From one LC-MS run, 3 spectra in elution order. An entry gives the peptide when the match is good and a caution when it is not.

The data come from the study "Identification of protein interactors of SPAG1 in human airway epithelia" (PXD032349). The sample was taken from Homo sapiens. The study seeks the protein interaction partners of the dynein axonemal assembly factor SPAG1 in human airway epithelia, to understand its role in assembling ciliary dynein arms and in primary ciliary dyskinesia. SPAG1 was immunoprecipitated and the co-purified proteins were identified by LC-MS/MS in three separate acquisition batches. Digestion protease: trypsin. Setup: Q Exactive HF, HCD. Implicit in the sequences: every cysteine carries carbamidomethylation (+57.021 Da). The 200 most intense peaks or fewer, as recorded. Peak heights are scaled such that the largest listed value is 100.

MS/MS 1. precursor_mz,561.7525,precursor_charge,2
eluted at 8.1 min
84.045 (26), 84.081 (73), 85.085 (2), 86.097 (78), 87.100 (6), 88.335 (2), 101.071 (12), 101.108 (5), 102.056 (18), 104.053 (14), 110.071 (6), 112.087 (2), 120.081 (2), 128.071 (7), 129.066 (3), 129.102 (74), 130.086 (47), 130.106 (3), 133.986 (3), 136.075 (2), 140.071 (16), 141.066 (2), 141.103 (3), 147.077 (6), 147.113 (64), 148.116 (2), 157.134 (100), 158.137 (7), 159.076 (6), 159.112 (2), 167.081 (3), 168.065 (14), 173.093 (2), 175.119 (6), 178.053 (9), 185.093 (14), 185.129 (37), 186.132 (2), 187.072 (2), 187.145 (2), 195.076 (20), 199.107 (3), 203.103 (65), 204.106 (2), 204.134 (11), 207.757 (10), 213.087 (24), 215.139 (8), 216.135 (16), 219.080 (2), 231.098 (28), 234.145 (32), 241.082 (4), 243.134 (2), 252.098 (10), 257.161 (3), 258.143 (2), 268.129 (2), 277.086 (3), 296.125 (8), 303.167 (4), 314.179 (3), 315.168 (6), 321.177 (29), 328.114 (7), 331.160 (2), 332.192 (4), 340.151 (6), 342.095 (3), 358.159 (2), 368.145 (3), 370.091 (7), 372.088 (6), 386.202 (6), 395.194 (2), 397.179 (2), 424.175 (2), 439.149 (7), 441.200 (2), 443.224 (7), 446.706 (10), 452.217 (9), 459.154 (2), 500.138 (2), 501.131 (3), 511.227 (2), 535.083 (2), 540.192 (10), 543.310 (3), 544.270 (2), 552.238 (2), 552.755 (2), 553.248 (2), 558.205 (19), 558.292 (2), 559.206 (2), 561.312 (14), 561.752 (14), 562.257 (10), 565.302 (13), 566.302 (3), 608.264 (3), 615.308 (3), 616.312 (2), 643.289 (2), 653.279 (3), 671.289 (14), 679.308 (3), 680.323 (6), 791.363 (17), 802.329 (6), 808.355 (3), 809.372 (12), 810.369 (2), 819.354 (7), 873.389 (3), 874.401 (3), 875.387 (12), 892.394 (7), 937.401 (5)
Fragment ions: no assignments
Match: none found

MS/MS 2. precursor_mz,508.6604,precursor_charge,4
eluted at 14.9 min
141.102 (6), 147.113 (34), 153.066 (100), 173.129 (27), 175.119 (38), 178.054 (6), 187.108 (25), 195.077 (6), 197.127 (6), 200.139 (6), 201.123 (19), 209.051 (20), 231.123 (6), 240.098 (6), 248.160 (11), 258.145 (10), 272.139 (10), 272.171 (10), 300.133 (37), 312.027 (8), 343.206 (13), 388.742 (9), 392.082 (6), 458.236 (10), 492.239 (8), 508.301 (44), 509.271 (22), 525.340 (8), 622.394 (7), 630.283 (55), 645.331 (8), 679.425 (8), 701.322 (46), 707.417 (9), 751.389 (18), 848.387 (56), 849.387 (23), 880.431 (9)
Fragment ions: no assignments
Match: unassigned

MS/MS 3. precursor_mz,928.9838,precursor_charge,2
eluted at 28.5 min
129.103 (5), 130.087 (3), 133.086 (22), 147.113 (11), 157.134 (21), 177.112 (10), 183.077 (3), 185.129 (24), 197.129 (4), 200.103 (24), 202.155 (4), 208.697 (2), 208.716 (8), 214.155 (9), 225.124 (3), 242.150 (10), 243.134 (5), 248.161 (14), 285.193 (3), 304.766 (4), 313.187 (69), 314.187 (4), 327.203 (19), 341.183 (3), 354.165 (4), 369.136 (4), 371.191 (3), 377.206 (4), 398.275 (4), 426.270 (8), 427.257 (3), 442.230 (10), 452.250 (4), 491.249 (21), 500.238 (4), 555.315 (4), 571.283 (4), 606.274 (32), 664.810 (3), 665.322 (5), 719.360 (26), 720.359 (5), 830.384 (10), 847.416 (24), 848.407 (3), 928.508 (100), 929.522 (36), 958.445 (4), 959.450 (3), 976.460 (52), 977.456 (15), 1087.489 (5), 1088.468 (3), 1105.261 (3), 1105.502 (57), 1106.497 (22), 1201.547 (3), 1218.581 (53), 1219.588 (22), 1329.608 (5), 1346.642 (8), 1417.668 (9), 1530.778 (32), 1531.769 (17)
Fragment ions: no assignments
Match: unknown